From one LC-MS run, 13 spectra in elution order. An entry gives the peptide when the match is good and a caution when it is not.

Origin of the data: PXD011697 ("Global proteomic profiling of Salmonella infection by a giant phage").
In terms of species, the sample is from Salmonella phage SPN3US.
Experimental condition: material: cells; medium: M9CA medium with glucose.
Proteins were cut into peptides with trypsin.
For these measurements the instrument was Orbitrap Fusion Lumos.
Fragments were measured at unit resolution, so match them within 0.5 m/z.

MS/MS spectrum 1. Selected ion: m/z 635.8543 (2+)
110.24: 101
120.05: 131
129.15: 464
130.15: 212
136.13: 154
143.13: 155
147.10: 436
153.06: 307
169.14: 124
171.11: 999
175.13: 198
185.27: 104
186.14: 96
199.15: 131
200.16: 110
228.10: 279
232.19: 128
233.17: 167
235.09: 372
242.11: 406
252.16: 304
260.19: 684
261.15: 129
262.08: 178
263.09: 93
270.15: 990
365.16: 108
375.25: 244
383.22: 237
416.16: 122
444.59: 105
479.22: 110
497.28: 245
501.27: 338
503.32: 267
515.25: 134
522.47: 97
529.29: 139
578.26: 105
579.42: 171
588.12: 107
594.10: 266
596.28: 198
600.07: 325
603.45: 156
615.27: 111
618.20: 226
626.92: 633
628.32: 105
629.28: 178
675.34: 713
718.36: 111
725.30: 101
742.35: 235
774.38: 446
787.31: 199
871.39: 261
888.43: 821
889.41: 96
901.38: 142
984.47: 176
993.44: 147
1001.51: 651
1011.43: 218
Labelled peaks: {"y1 +K": 147.10, "y2 +L": 260.19, "y3 +D": 375.25, "y4 +K": 503.32, "y5 +D": 618.20, "y6 +G": 675.34, "y7 +V": 774.38, "y8 +N": 888.43, "y9 +L": 1001.51, "y9^2": 501.27, "b2 +(ac)-AG": 171.11, "b3 +V": 270.15, "b4 +L": 383.22, "b5 +N": 497.28, "b6 +V": 596.28, "b10": 1011.43, "y1-H2O": 129.15, "b2-H2O": 153.06, "b3-H2O": 252.16, "b4-H2O": 365.16, "b5-H2O": 479.22, "b6-H2O": 578.26, "b10-H2O": 993.44, "a2": 143.13, "a3": 242.11, "y11^2 or b6-NH3": 579.42, "precursor-H2O^2": 626.92, "y8 M+1": 889.41}
Peptide: (ac)-AGVLNVGDKDLK
ID confidence: 0.80

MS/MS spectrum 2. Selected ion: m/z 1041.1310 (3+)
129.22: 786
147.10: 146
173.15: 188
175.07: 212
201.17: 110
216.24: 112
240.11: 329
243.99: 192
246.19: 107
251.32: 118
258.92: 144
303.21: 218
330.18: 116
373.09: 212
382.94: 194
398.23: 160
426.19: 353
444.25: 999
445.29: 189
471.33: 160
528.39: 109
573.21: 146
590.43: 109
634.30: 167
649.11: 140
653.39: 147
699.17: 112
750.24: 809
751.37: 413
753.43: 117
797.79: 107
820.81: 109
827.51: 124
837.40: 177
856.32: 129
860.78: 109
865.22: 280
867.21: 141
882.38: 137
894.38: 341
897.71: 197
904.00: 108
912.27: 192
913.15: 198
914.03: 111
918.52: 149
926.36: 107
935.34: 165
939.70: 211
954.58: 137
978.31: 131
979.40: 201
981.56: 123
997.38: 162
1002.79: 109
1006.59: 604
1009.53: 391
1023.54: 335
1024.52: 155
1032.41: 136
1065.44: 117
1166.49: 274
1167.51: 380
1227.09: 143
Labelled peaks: {"y1 +R": 175.07, "y5": 590.43, "y6 +C(cam)": 750.24, "y7 +D": 865.22, "y8 +I": 978.31, "y9 +S": 1065.44, "y10 +T": 1166.49, "y17^2": 1002.79, "b2 +AE": 201.17, "b4 +KD": 444.25, "b7 +PEE(cam)": 856.32, "y5-NH3": 573.21, "b4-H2O": 426.19, "b14-H2O^2": 797.79, "a2": 173.15, "b8 or b16-H2O^2": 913.15, "b4 M+1": 445.29, "y6 M+1": 751.37}
Peptide: AEKDPEE(cam)GGM(ox)RPNQMVLTSIDC(cam)PTC(cam)GR
ID confidence: 0.15
Close rivals: AEKDPE(cam)EGGM(ox)RPNQMVLTSIDC(cam)PTC(cam)GR (prob. 0.10)
The peaks do not settle the modification site.

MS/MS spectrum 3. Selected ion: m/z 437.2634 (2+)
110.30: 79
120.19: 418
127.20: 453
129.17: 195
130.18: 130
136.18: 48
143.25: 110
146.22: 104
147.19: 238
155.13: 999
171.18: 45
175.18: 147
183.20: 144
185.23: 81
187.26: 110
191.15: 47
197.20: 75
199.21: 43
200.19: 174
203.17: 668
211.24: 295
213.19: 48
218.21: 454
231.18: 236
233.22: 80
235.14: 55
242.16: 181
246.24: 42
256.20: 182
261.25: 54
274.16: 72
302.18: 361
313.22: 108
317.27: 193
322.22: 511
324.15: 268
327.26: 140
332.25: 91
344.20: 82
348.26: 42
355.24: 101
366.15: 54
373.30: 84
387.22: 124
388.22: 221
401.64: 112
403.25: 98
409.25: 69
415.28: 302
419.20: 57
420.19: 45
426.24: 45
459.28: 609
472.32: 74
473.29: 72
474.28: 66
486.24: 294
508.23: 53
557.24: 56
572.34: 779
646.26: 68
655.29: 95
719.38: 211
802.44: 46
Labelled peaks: none
Peptide: unidentified

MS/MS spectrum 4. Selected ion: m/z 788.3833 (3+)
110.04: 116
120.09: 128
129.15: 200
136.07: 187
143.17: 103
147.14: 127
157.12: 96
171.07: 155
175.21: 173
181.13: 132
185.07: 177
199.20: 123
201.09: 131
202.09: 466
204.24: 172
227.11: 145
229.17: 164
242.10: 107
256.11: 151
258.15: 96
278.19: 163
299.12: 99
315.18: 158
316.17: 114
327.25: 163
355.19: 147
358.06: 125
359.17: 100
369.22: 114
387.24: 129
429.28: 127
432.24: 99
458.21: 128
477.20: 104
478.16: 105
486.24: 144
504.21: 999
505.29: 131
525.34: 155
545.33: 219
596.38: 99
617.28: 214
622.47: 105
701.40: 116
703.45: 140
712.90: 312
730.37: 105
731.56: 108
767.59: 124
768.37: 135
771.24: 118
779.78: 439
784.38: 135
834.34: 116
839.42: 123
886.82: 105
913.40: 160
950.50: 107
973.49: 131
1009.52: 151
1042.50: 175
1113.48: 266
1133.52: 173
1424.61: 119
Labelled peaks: {"y1 +K": 147.14, "y2 +G": 204.24, "y5 +HAL": 525.34, "y6 +A": 596.38, "y8 +NE": 839.42, "y10 +GI": 1009.52, "b2 +NN": 229.17, "b3 +E": 358.06, "b9": 1113.48, "y1-H2O": 129.15, "a2": 201.09, "Imm-H": 110.04, "Imm-F": 120.09}
Peptide: NNEFN(deam)HENLQLGINEAHALGK
ID confidence: 0.45
Close rivals: NNEFNHEN(deam)LQLGINEAHALGK (prob. 0.15); N(deam)NEFNHENLQLGINEAHALGK (prob. 0.15); NN(deam)EFNHENLQLGINEAHALGK (prob. 0.10)
The peaks do not settle the modification site.

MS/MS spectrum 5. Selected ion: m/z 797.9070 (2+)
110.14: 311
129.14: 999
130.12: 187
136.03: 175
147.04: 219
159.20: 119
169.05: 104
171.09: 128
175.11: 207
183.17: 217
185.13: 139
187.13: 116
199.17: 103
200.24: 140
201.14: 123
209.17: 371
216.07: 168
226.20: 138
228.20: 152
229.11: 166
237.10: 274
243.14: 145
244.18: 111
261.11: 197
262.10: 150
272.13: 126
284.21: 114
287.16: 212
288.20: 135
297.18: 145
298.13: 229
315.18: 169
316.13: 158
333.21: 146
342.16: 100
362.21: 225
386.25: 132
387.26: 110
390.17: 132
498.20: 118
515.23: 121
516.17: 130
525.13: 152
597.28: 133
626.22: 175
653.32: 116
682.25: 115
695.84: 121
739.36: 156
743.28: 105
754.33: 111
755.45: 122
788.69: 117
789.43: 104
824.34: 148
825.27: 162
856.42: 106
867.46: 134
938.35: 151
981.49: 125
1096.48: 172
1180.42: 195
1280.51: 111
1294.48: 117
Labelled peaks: none
Peptide: unassigned

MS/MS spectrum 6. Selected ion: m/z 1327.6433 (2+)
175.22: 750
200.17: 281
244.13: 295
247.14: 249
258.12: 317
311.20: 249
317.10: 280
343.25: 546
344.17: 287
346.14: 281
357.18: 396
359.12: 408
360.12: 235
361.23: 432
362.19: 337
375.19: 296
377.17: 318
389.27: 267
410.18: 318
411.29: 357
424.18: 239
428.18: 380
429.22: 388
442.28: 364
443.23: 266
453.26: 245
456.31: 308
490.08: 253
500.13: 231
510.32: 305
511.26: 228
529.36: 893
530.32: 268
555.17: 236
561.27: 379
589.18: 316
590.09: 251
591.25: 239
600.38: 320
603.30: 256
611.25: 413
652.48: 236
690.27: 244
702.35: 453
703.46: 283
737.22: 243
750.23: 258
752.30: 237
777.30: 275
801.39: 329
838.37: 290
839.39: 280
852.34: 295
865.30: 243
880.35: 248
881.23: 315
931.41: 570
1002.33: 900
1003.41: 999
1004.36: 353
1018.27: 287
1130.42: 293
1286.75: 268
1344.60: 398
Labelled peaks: {"y1 +R": 175.22, "y3 +GE": 361.23, "y4 +Q(deam)": 490.08, "y5 +L": 603.30, "y6 +V": 702.35, "y14^2": 777.30, "b12": 1344.60, "b15^2 +SAV": 801.39, "a4": 424.18}
Peptide: HSQVFSTAEDNQSAVTIHVLQ(deam)GER
ID confidence: 0.85
Mods: deamidation on Q21
Formula: C112H176N34O41
Theoretical neutral mass: 2653.2732 Da
Bond coverage: 8 of 23
Residues the ladder does not order: H1-D10, N11-Q12, S13-V15, T16-H18, G22-E23

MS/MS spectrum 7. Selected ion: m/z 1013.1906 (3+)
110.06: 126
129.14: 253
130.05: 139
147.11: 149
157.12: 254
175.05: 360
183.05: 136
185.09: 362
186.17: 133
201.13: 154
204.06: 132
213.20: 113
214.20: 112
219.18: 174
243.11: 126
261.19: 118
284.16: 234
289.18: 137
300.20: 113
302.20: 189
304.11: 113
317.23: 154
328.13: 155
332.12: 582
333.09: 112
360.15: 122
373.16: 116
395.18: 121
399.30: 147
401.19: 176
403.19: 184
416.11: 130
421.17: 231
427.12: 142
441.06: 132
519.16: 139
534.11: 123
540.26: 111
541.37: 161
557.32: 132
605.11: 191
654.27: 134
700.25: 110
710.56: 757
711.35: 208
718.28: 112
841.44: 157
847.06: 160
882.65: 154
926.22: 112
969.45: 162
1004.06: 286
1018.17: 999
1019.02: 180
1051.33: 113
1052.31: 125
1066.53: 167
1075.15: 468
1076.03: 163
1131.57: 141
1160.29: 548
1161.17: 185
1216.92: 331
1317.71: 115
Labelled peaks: {"y1 +R": 175.05, "y2 +E": 304.11, "y4 +TE": 534.11, "y7 +PPL": 841.44, "y7^2": 421.17, "y12^2": 710.56, "y15^2 +GTD": 847.06, "y16^2 +A": 882.65, "y17^2 +S": 926.22, "y18^2 +S": 969.45, "y19^2 +P": 1018.17, "y20^2 +N": 1075.15, "y21^2 +L": 1131.57, "y22^2 +G": 1160.29, "y23^2 +L": 1216.92, "y25^2 +SD": 1317.71, "b2 +AI": 185.09, "b3 +M(ox)": 332.12, "b4 +A": 403.19, "b6 +SD": 605.11, "b7 +L": 718.28, "y3-NH3": 416.11, "b7-H2O": 700.25, "a2 or y1-H2O": 157.12}
Peptide: AIM(ox)ASDLGLNPSSAGTDIRVPLPPLTEER isolated at M+1
ID confidence: 0.80
Close rivals: AIM(ox)ASDLGLN(deam)PSSAGTDIRVPLPPLTEER (prob. 0.05)
A deamidated peptide is hard to tell from a heavier isotope of the unmodified one.

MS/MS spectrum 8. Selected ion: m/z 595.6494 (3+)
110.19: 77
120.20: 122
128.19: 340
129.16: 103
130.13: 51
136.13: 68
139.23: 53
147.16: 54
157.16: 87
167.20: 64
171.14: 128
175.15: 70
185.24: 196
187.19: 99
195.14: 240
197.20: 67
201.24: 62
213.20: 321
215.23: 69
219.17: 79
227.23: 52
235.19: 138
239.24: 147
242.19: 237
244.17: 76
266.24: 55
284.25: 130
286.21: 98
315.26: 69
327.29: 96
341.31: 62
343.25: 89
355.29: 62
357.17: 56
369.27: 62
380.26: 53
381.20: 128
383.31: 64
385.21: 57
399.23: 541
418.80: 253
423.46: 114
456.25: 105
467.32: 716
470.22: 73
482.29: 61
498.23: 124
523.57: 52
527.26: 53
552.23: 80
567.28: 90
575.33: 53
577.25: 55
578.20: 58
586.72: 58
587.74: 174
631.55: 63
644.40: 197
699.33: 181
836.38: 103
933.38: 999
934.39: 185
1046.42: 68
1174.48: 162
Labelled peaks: {"y1 +R": 175.15, "y3 +FT": 423.46, "y4 +E": 552.23, "y5 +F": 699.33, "y6 +H": 836.38, "y6^2": 418.80, "y7 +P": 933.38, "y7^2": 467.32, "y8 +I": 1046.42, "y10 +GA": 1174.48, "y10^2": 587.74, "y11^2 +I": 644.40, "b2 +(ac)-LG": 213.20, "b3 +A": 284.25, "b4 +D": 399.23, "b5 +V": 498.23, "y1-H2O": 157.16, "b2-H2O": 195.14, "b3-H2O": 266.24, "b4-H2O": 381.20, "a1": 128.19, "a2": 185.24, "a5": 470.22, "Imm-H": 110.19, "Imm-F": 120.20, "y7 M+1": 934.39}
Peptide: (ac)-LGADVIGAIPHFEFTR
ID confidence: 0.85
Mods: acetylation on the N-terminus
Formula: C83H125N21O23
Theoretical neutral mass: 1783.9257 Da
Bond coverage: 12 of 15
Residues the ladder does not order: L1-G2, G7-A8, F14-T15

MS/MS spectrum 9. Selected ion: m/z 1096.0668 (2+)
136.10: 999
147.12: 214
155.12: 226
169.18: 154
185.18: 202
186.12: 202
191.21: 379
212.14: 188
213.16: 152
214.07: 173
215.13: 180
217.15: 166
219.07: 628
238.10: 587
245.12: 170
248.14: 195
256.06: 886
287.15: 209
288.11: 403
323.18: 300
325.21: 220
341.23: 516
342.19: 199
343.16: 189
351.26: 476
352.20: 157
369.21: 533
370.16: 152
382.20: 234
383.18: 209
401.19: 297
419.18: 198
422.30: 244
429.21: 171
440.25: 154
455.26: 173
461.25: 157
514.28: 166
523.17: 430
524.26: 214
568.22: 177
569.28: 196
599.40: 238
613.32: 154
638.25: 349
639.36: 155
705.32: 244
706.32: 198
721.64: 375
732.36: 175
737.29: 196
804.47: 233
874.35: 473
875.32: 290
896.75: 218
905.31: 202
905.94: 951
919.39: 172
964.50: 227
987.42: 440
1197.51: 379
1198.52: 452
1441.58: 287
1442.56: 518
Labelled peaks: {"y1 +K": 147.12, "y4 +TGW(diox)": 523.17, "y5 +D": 638.25, "y6 +V": 737.29, "y7 +H": 874.35, "y8 +L": 987.42, "y10 +PL": 1197.51, "y10^2": 599.40, "y12 +PF": 1441.58, "y12^2": 721.64, "y16^2": 905.94, "b2 +AF": 219.07, "b3 +Y": 382.20, "b4-H2O": 461.25, "b7-H2O": 732.36, "a2": 191.21, "Imm-Y": 136.10, "y5 M+1": 639.36, "y7 M+1": 875.32}
Peptide: AFYPGTLPFPLLHVDTGW(diox)K
ID confidence: 0.85
Mods: dioxidation on W18
Formula: C107H151N23O27
Theoretical neutral mass: 2190.1150 Da
Bond coverage: 10 of 18
Residues the ladder does not order: A1-F2, P4-L7, P8-F9, P10-L11, T16-W18

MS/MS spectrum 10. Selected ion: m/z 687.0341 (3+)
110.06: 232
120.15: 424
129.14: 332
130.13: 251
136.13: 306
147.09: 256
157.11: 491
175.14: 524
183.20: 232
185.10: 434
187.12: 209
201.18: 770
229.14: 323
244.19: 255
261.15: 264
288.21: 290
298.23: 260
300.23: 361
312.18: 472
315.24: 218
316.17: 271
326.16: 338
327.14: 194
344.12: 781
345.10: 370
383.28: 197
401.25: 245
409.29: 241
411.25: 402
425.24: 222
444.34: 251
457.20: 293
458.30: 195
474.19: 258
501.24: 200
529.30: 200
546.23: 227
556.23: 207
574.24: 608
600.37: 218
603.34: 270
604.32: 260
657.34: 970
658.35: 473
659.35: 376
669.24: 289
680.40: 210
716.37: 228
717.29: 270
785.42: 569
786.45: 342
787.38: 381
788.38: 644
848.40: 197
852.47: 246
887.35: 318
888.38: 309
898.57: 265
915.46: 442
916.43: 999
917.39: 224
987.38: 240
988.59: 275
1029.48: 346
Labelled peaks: {"y1 +R": 175.14, "y2 +I": 288.21, "y3 +I": 401.25, "y4 +Q": 529.30, "y5 +A": 600.37, "y6 +G": 657.34, "y7 +Q": 785.42, "y8 +M": 916.43, "y9 +A": 987.38, "y15^2": 787.38, "y18^2 +GSL": 915.46, "b2 +LN(deam)": 229.14, "b7": 717.29, "b8 +A": 788.38, "b9 +V": 887.35, "b9^2": 444.34, "b10^2 +I": 501.24, "y1-H2O": 157.11, "y3-H2O": 383.28, "a2 or y3^2": 201.18, "y6 M+1": 658.35, "y7 M+1": 786.45, "y8 M+1": 917.39}
Peptide: LN(deam)GSLAC(cam)AVIAAMQGAQIIR isolated at M+1
ID confidence: 0.90
Mods: deamidation on N2 and carbamidomethylation on C7
Formula: C87H152N26O27S2
Theoretical neutral mass: 2057.0762 Da
Bond coverage: 15 of 19
Residues the ladder does not order: L1-N2, G3-L5, A6-C7

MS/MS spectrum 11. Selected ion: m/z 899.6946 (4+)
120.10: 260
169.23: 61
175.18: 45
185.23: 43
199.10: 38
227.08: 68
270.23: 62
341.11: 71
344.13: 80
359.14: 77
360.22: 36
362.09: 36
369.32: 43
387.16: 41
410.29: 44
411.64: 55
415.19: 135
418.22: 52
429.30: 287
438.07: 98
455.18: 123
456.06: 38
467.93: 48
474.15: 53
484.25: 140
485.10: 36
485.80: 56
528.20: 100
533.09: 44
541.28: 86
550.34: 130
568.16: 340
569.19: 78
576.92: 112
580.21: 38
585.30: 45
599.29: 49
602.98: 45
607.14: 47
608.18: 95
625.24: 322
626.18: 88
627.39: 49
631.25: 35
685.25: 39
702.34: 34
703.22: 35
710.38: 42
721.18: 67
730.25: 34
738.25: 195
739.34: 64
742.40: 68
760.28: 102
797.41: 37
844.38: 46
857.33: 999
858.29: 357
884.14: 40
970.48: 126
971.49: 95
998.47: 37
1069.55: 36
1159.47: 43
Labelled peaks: {"y1 +R": 175.18, "y3 +AI": 359.14, "y4 +D": 474.15, "y6 +ND": 703.22, "y7 +G": 760.28, "y8 +P": 857.33, "y8^2": 429.30, "y9 +I": 970.48, "y9^2": 485.80, "y10 +V": 1069.55, "b2 +(+26)-EA": 227.08, "b3 +N": 341.11, "b4 +N": 455.18, "b5 +L": 568.16, "b6 +G": 625.24, "b7 +I": 738.25, "b10^2 +PVF": 541.28, "b11^2 +A": 576.92, "y2-H2O": 270.23, "y6-H2O": 685.25, "b4-NH3": 438.07, "b5-H2O": 550.34, "b6-H2O": 607.14, "b6-NH3": 608.18, "a2": 199.10, "Imm-F": 120.10, "b4 M+1": 456.06, "b5 M+1": 569.19, "b6 M+1": 626.18, "b7 M+1": 739.34, "y8 M+1": 858.29, "y9 M+1": 971.49}
Peptide: (+26)-EANNLGIPVFAIVDTNSDPDGVDFVIPGNDDAIR
ID confidence: 0.40

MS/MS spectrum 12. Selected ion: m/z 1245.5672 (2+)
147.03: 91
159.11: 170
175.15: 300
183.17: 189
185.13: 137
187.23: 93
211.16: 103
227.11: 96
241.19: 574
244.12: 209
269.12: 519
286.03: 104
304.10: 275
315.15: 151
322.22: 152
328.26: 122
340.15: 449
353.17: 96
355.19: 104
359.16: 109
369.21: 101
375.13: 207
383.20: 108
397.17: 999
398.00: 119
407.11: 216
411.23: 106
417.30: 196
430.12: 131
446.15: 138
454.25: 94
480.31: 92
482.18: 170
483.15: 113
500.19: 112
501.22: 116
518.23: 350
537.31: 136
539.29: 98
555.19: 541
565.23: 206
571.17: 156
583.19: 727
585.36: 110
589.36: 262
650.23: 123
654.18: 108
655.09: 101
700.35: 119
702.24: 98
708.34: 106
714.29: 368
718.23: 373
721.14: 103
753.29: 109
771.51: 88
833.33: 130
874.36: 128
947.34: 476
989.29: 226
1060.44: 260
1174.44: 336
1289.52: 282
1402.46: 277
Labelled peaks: {"y1 +R": 175.15, "y2 +E": 304.10, "y3 +I": 417.30, "y4 +T": 518.23, "y5 +A": 589.36, "y6 +E": 718.23, "y7 +D": 833.33, "y8 +N": 947.34, "y9 +I": 1060.44, "y10 +N": 1174.44, "y11 +D": 1289.52, "b2 +(+26)-EL": 269.12, "b3 +A": 340.15, "b4 +G": 397.17, "b5 +W": 583.19, "b6 +M": 714.29, "b7 +C(cam)": 874.36, "b8 +D": 989.29, "y4-H2O": 500.19, "y4-NH3": 501.22, "y6-H2O": 700.35, "b5-H2O": 565.23, "a2": 241.19, "a4": 369.21, "a5": 555.19, "Imm-W": 159.11, "b4 M+1": 398.00}
Peptide: (+26)-ELAGWMC(cam)DVLDNINDEATIER
ID confidence: 0.90
Mods: an acetaldehyde adduct on the N-terminus and carbamidomethylation on C7
Theoretical neutral mass: 2489.1203 Da
Bond coverage: 18 of 20
Residues the ladder does not order: E1-L2, V9-L10

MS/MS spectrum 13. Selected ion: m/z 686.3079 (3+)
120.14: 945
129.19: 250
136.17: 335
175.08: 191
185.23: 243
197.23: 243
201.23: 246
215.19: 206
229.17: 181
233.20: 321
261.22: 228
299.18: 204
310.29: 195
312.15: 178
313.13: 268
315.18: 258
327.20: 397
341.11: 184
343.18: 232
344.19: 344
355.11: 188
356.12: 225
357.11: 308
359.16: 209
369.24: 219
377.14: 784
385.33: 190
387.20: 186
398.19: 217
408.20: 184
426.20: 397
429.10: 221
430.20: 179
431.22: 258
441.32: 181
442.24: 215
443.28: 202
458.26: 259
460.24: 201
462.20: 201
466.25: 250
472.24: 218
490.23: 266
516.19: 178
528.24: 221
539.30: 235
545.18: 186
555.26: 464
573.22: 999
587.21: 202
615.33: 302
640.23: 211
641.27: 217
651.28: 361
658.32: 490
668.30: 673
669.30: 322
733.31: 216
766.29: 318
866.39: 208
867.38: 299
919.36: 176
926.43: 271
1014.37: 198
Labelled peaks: {"y1 +R": 175.08, "y4 +FSG": 466.25, "y6 +GQ": 651.28, "y7 +N(deam)": 766.29, "y8 +T": 867.38, "y9 +F": 1014.37, "b3 +YSM(ox)": 398.19, "Imm-F": 120.14, "Imm-Y": 136.17}
Peptide: YSM(ox)NISMSLFTN(deam)GQFSGR
ID confidence: 0.75
Close rivals: YSMNISM(ox)SLFTN(deam)GQFSGR (prob. 0.05)
The peaks do not settle the modification site.